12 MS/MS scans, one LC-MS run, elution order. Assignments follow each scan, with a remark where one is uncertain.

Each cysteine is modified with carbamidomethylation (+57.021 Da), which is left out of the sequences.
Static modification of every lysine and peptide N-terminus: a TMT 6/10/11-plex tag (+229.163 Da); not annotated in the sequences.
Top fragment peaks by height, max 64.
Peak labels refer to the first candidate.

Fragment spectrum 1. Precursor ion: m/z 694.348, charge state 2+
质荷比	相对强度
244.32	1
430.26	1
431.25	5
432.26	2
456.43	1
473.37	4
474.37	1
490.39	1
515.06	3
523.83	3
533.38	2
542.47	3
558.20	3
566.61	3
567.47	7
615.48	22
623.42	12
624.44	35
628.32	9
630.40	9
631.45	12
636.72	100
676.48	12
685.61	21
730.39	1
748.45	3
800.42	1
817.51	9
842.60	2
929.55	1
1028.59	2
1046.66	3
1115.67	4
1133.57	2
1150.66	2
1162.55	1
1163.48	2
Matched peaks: y(7) at 748.45; b(2) +SR at 473.37; y(6)-NH3 at 630.40; y(8)-H3PO4 at 817.51; b(3)-H3PO4 at 542.47; b(3)-NH3 at 623.42; b(7)-H3PO4 at 929.55; b(8)-H3PO4 at 1028.59; b(8)-H3PO4^2 at 515.06; b(9)-H3PO4 at 1115.67; prec-H2O^2 at 685.61; b(2)+i at 474.37
Leading candidate: SRS[Phospho]TNTAVSR
Estimated confidence: 0.80
Lower-ranked matches: SRSTNTAVS[Phospho]R (0.10); SRST[Phospho]NTAVSR (0.05)

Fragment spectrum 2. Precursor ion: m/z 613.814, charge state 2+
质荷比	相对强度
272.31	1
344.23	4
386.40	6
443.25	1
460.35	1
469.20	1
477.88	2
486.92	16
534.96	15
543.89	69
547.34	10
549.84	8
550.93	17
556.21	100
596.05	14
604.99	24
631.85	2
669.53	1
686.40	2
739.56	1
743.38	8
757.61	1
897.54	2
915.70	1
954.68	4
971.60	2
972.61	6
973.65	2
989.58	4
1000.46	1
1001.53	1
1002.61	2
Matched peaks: b(1) +R at 386.40; y(7)-H3PO4 at 686.40; y(8)-H3PO4 at 743.38; b(7)-H3PO4 at 897.54; b(8)-H3PO4 at 954.68; b(8)-H3PO4^2 at 477.88; prec-H2O^2 at 604.99
Leading candidate: RGSLNAS[Phospho]GR
Estimated confidence: 0.60
Lower-ranked matches: RGS[Phospho]LNASGR (0.30)

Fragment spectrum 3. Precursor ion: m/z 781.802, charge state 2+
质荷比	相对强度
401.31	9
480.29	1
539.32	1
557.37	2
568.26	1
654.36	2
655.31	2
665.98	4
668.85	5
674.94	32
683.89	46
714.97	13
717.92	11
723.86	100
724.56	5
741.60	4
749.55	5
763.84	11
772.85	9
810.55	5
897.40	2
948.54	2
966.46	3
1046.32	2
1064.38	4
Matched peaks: y(3) +PER at 401.31; y(4) +S[Phospho] at 568.26; y(5) +S at 655.31; b(2) +SY at 480.29; b(4) +SS at 654.36; b(5) +S at 741.60; y(5)-H3PO4 at 557.37; b(6)-H3PO4 at 810.55; b(7)-H3PO4 at 897.40; b(8)-H3PO4 at 1064.38; a(3) at 539.32; prec-H2O^2 at 772.85
Leading candidate: SYSSSS[Phospho]SS[Phospho]PER
Estimated confidence: 0.70
Lower-ranked matches: SYSSS[Phospho]SSS[Phospho]PER (0.10)

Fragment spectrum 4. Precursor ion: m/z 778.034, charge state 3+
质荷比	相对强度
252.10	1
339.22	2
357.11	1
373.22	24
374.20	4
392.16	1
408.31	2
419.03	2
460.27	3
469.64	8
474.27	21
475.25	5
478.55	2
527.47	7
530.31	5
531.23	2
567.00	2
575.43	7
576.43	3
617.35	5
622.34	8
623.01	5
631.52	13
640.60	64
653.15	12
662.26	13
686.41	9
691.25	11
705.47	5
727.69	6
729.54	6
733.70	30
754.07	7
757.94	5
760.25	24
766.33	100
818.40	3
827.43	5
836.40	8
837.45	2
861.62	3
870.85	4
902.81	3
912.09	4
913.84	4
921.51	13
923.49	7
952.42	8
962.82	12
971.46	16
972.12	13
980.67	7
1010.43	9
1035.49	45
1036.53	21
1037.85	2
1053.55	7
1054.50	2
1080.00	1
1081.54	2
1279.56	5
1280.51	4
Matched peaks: y(3) +PTR at 373.22; y(4) +T at 474.27; y(5) +T at 575.43; y(6) +S at 662.26; y(8) +SS at 836.40; y(9) +S at 923.49; y(10) +S at 1010.43; y(11) +A at 1081.54; y(13) +PT at 1279.56; y(13)^2 at 640.60; y(14)^2 +T at 691.25; b(3) +SNV at 530.31; b(4) +S at 617.35; b(7) +S[Phospho]PA at 952.42; b(8) +T at 1053.55; b(12)^2 at 705.47; y(8)-H2O at 818.40; y(13)-H2O^2 at 631.52; b(5)-H3PO4 at 686.41; b(5)-H2O at 766.33; b(8)-H2O at 1035.49; b(18)-H2O^2 at 971.46; y(3)+i at 374.20; y(4)+i at 475.25; b(3)+i at 531.23; y(5)+i at 576.43; y(8)+i at 837.45; b(8)-H2O+i at 1036.53; b(8)+i at 1054.50; y(13)+i at 1280.51
Leading candidate: SNVSS[Phospho]PATPTASSSSSTTPTR
Estimated confidence: 0.95
Modified residues: phosphorylation on S5 | Elemental formula: C88[13C]4H156N26[15N]O41P

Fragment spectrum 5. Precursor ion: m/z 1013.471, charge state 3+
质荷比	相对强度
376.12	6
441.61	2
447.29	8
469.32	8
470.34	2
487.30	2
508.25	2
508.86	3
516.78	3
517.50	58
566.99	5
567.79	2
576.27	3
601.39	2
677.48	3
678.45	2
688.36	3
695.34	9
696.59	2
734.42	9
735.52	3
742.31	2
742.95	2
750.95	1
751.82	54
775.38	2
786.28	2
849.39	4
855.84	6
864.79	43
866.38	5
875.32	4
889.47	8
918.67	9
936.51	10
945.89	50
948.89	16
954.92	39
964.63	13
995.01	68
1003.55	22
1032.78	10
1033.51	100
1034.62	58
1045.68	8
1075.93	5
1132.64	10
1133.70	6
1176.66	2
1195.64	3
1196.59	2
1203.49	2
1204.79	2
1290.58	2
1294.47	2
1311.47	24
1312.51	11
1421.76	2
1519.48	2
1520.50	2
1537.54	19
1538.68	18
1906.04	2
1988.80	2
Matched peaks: y(1) +K at 376.12; y(2) +A at 447.29; y(3) +E at 576.27; y(4) +T at 677.48; y(5) +G at 734.42; y(6) +D at 849.39; y(7) +S at 936.51; y(8) +P at 1033.51; y(8)^2 at 517.50; y(9)^2 +V at 566.99; y(11) +SA at 1290.58; y(13)^2 +PN at 751.82; y(15)^2 +PE at 864.79; y(17)^2 +PA at 948.89; y(19)^2 +SS[Phospho] at 1075.93; b(2) +QE at 487.30; b(3) +N at 601.39; b(4) +S at 688.36; b(5) +S at 775.38; b(6) +N at 889.47; b(10) at 1311.47; b(12) +PE at 1537.54; b(14)^2 +PN at 875.32; b(15)^2 +S at 918.67; b(17)^2 +AV at 1003.55; b(17)-H3PO4^2 at 954.92; y(4)+i at 678.45; y(5)+i at 735.52; y(8)+i at 1034.62; b(10)+i at 1312.51; b(12)+i at 1538.68
Leading candidate: QENSSNSS[Phospho]PAPEPNSAVPSDGTEAK
Estimated confidence: 0.75
Lower-ranked matches: QENSSNS[Phospho]SPAPEPNSAVPSDGTEAK (0.20)

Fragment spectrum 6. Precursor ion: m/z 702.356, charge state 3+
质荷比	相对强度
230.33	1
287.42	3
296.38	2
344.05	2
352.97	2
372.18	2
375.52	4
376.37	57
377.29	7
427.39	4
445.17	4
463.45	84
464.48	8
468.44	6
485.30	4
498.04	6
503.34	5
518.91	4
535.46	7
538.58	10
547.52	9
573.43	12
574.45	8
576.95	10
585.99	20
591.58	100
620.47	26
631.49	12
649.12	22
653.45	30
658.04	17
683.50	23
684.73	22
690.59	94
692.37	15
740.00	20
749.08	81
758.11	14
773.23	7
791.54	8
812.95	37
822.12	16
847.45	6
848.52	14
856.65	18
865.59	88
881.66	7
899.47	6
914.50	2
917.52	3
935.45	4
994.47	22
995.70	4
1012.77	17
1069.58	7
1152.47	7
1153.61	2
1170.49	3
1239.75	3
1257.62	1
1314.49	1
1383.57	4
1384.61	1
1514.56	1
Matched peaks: y(1) +K at 376.37; y(2) +S at 463.45; y(3) +Q at 591.58; y(3)^2 at 296.38; y(4)^2 +L at 352.97; y(5) +S at 791.54; y(6) +G at 848.52; y(7)^2 +S at 468.44; y(8)^2 +T at 518.91; y(9)^2 +G at 547.52; b(6) at 899.47; b(7) +L at 1012.77; b(8) +G at 1069.58; b(8)^2 at 535.46; b(9) +T at 1170.49; b(9)^2 at 585.99; b(10) +S at 1257.62; b(11)^2 +G at 658.04; b(13)^2 +SL at 758.11; b(14)^2 +Q at 822.12; b(15)^2 +S at 865.59; y(3)-H2O at 573.43; y(7)-H2O at 917.52; y(9)-H2O^2 at 538.58; b(7)-H3PO4 at 914.50; b(7)-H2O at 994.47; b(9)-H2O^2 at 576.95; b(10)-H2O at 1239.75; b(10)-H2O^2 at 620.47; b(11)-H2O^2 at 649.12; b(12)-H2O^2 at 692.37; b(13)-H2O^2 at 749.08; b(14)-H3PO4^2 at 773.23; b(14)-H2O^2 at 812.95; b(15)-H2O^2 at 856.65; y(1)+i at 377.29; y(2)+i at 464.48
Leading candidate: AQS[Phospho]TDSLGTSGSLQSK
Estimated confidence: 0.75
Lower-ranked matches: AQST[Phospho]DSLGTSGSLQSK (0.15)

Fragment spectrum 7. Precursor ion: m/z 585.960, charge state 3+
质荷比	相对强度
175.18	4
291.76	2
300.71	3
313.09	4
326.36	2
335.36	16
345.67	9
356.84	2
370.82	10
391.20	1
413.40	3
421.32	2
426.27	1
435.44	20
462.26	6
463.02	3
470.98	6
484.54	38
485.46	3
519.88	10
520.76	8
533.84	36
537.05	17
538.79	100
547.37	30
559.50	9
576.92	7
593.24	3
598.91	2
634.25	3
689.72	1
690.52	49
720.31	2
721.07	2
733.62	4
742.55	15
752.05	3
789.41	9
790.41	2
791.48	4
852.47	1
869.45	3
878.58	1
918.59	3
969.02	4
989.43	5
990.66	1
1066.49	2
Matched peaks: y(1) +R at 175.18; y(3) +TD at 391.20; y(4) +A at 462.26; y(5) +M at 593.24; y(6) +P at 690.52; y(6)^2 at 345.67; y(7) +V at 789.41; y(8) +E at 918.59; y(9) +A at 989.43; b(3)^2 +RLT at 300.71; b(6)^2 +S[Phospho]AE at 484.54; b(7) +V at 1066.49; b(7)^2 at 533.84; b(12)^2 at 791.48; b(4)-H3PO4^2 at 335.36; b(5)-H3PO4^2 at 370.82; b(6)-H3PO4 at 869.45; b(6)-H3PO4^2 at 435.44; b(9)-H3PO4^2 at 598.91; b(10)-H3PO4^2 at 634.25; b(12)-H3PO4^2 at 742.55; y(7)+i at 790.41
Leading candidate: RLTS[Phospho]AEVPMATDR
Estimated confidence: 0.80
Lower-ranked matches: RLT[Phospho]SAEVPMATDR (0.15)

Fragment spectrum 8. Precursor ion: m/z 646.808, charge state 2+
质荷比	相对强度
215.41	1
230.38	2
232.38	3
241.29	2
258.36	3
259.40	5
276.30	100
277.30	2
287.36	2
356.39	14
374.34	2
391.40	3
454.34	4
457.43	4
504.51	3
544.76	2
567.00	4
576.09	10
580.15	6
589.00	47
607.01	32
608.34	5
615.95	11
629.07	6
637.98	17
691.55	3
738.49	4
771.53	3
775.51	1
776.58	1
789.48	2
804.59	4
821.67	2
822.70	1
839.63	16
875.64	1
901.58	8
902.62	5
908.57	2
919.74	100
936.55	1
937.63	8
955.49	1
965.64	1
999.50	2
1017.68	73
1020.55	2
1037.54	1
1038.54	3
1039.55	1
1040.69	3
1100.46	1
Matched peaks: y(2) +TR at 276.30; y(3) +D at 391.40; y(4) +L at 504.51; y(6) +SF at 738.49; y(7) +T at 839.63; b(1) +G at 287.36; b(2) +S[Phospho] at 454.34; b(5) +TSF at 789.48; b(6) +L at 902.62; b(7) +D at 1017.68; y(2)-H2O at 258.36; y(3)-NH3 at 374.34; y(7)-H2O at 821.67; y(8)-H3PO4 at 908.57; b(2)-H3PO4 at 356.39; b(3)-H3PO4 at 457.43; b(5)-H3PO4 at 691.55; b(5)-H2O at 771.53; b(6)-H3PO4 at 804.59; b(7)-H3PO4 at 919.74; b(7)-H2O at 999.50; prec-H2O^2 at 637.98; y(7)-H2O+i at 822.70
Leading candidate: GS[Phospho]TSFLDTR
Estimated confidence: 0.99
Modified residues: phosphorylation on S2 | Elemental formula: C49[13C]4H87N13[15N]O21P

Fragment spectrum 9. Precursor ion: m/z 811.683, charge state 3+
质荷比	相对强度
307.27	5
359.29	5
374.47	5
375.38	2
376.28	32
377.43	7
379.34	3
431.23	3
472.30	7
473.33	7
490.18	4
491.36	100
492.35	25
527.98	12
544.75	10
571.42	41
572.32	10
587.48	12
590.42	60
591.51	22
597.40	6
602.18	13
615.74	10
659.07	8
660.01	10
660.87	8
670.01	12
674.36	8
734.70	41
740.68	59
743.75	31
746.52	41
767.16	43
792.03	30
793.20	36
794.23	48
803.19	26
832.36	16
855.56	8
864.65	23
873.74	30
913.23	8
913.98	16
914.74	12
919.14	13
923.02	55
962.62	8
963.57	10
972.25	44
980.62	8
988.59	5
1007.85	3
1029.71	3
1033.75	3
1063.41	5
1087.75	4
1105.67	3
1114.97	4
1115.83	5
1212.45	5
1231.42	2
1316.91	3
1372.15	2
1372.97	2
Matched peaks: y(1) +K at 376.28; y(2) +D at 491.36; y(3) +V at 590.42; y(7)^2 at 544.75; y(8)^2 +D at 602.18; y(10)^2 +GS at 674.36; b(2) +EL at 472.30; b(3) +V at 571.42; b(6) +SSS at 832.36; b(10)^2 at 615.74; b(16)^2 at 972.25; y(2)-H2O at 473.33; y(8)-H3PO4 at 1105.67; b(8)-H3PO4 at 988.59; b(15)-H3PO4^2 at 873.74; b(17)-H3PO4^2 at 980.62; y(1)+i at 377.43; y(2)+i at 492.35; y(3)+i at 591.51
Leading candidate: ELVSSSSS[Phospho]GSDSDS[Phospho]EVDK
Estimated confidence: 0.20
Lower-ranked matches: ELVSSSSS[Phospho]GSDS[Phospho]DSEVDK (0.15); ELVSSSS[Phospho]SGSDSDS[Phospho]EVDK (0.10); ELVSSSS[Phospho]SGSDS[Phospho]DSEVDK (0.10)

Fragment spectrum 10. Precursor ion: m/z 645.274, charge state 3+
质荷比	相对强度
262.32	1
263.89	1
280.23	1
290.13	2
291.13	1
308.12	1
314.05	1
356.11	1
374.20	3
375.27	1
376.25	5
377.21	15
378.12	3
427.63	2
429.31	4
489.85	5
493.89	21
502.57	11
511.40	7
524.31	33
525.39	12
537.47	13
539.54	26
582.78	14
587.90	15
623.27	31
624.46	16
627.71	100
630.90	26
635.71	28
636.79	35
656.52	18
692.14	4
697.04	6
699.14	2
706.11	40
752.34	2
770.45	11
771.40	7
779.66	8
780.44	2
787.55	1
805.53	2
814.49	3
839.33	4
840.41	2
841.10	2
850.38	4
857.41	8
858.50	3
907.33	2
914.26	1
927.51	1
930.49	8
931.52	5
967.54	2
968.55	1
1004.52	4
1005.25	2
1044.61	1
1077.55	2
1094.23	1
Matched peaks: y(2) +DR at 290.13; y(3) +S at 377.21; y(4) +F at 524.31; y(5) +V at 623.27; y(6) +F at 770.45; y(7) +C at 930.49; y(8) +M[Oxidation] at 1077.55; y(8)^2 at 539.54; b(5) at 857.41; b(6) +M[Oxidation] at 1004.52; b(6)^2 at 502.57; b(7)^2 +C at 582.78; b(8)^2 +F at 656.52; b(9)^2 +V at 706.11; b(10)^2 +F at 779.66; b(5)-H2O at 839.33; b(6)-H2O^2 at 493.89; y(3)+i at 378.12; y(4)+i at 525.39; y(5)+i at 624.46; b(5)-H2O+i at 840.41; b(5)+i at 858.50; y(7)+i at 931.52
Leading candidate: YAS[Phospho]PEM[Oxidation]CFVFSDR
Estimated confidence: 0.60
Lower-ranked matches: Y[Phospho]ASPEM[Oxidation]CFVFSDR (0.35)

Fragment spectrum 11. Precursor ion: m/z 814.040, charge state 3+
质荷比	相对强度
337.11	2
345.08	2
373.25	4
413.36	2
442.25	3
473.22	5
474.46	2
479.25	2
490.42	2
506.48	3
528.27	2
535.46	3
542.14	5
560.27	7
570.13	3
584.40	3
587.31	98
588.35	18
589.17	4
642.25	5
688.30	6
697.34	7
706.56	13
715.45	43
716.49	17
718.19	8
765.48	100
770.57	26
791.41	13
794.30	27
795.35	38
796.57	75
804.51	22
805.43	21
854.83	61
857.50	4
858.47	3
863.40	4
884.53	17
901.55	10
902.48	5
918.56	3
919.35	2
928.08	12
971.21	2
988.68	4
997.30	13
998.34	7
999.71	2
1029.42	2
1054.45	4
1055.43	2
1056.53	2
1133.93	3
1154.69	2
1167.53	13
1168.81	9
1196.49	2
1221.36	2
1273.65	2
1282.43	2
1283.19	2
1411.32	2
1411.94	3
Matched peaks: y(3) +WER at 490.42; y(4) +P at 587.31; y(5) +Q at 715.45; y(7) +SV at 901.55; y(10) +DEQ at 1273.65; b(7) at 1054.45; b(8) +L at 1167.53; b(10)^2 +DE at 706.56; b(11)^2 +Q at 770.57; b(13)^2 +SV at 863.40; y(3)-NH3 at 473.22; b(3)-H3PO4 at 560.27; b(14)-H2O^2 at 918.56; b(5) or y(7)-NH3 at 884.53; y(4)+i at 588.35; y(5)+i at 716.49; y(7)+i at 902.48; b(7)+i at 1055.43
Leading candidate: CST[Phospho]PELGLDEQSVQPWER
Estimated confidence: 0.55
Lower-ranked matches: CS[Phospho]TPELGLDEQSVQPWER (0.45)

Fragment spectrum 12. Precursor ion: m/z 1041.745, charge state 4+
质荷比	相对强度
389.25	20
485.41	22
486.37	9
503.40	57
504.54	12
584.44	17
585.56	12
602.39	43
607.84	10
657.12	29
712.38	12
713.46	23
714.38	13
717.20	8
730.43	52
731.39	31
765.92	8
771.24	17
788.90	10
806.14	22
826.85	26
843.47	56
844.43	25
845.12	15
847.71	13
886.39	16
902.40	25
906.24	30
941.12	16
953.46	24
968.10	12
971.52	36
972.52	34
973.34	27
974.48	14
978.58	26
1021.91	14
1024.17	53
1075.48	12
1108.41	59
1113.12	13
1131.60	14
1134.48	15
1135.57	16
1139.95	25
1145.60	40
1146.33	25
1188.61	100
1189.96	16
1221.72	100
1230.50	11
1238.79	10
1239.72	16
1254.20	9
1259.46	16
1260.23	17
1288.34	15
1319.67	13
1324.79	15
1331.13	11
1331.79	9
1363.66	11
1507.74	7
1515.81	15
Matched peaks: y(3) +TLR at 389.25; y(4) +N at 503.40; y(5) +V at 602.39; y(6) +Q at 730.43; y(7) +L at 843.47; y(8) +Q at 971.52; b(7)^2 at 657.12; b(23)^2 at 1515.81; b(26)^3 +YQL at 1145.60; y(6)-H2O at 712.38; y(6)-NH3 at 713.46; b(7)-H3PO4^2 at 607.84; b(11)-H3PO4^2 at 806.14; b(14)-H3PO4^2 at 968.10; b(18)-H3PO4^2 at 1189.96; b(19)-H3PO4^2 at 1238.79; y(4)+i at 504.54; y(6)-NH3+i at 714.38; y(6)+i at 731.39; y(7)+i at 844.43
Leading candidate: RKGS[Phospho]DDDGGDS[Phospho]PVQDIDTPEVDLYQLQVNTLR
Estimated confidence: 0.85
Lower-ranked matches: RKGS[Phospho]DDDGGDSPVQDIDT[Phospho]PEVDLYQLQVNTLR (0.05)
Modified residues: phosphorylation on S4 and phosphorylation on S11 | Elemental formula: C164[13C]8H279N45[15N]2O68P2 | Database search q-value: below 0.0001

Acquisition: This sample is of Homo sapiens origin. Sample conditions: strain: ALL-5 primary acute lymphoblastic leukemia cells; material: cells (G1 phase, elutriated); health: acute lymphoblastic leukemia; medium: Iscove's Modified Dulbecco's Medium with supplements; extract: phosphopeptide enriched (TiO2 and Fe-NTA). Protease used: trypsin. Instrument = Orbitrap Fusion Lumos. Fragment m/z values are accurate only to about 0.5.